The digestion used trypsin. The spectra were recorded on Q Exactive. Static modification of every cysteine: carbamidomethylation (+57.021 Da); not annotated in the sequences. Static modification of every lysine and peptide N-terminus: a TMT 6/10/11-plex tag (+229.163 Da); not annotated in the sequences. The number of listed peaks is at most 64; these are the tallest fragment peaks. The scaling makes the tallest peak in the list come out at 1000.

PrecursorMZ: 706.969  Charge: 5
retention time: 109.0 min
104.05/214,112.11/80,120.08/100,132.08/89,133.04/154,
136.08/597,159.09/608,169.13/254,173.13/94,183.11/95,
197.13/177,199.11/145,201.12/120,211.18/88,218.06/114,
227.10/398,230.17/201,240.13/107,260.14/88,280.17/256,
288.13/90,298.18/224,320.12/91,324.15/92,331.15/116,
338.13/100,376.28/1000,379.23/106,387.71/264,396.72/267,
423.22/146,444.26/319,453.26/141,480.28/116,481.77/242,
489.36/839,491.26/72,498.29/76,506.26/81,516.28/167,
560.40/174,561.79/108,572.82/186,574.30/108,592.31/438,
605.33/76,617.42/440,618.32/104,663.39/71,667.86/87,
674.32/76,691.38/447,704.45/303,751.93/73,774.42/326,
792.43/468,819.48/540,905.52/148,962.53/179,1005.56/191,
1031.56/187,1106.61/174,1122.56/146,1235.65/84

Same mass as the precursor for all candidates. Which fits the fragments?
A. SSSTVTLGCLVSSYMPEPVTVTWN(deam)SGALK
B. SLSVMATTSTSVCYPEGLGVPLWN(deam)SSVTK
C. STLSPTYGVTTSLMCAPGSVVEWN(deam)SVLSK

A = SSSTVTLGCLVSSYMPEPVTVTWN(deam)SGALK.

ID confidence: secure, 99%
Peak annotations: 104.05: M immonium | 133.04: C(cam) immonium | 136.08: Y immonium | 159.09: W immonium | 169.13: int(PV-CO) | 173.13: int(TV-CO) | 183.11: int(TV-H2O) | 197.13: int(PV) | 199.11: int(PE-CO) | 201.12: int(TV) | 218.06: int(GC) | 227.10: int(PE) | 230.17: intact tag | 260.14: int(TW-CO) | 280.17: int(PVT-H2O) | 288.13: int(TW) | 298.18: int(PVT) | 320.12: int(SSY-H2O) | 324.15: int(PEP) | 331.15: int(LGC) | 338.13: int(SSY) | 376.28: y1 | 423.22: int(PEPV) | 489.36: y2 | 491.26: b3 | 498.29: int(PVTVT) | 560.40: y3 | 574.30: b4-H2O | 592.31: b4 | 617.42: y4 | 663.39: a5 | 691.38: b5 | 704.45: y5 | 751.93: y12++ | 774.42: b6-H2O | 792.43: b6 | 819.48: y6 | 905.52: b7 | 962.53: b8 | 1005.56: y7 | 1106.61: y8 | 1122.56: b9 | 1235.65: b10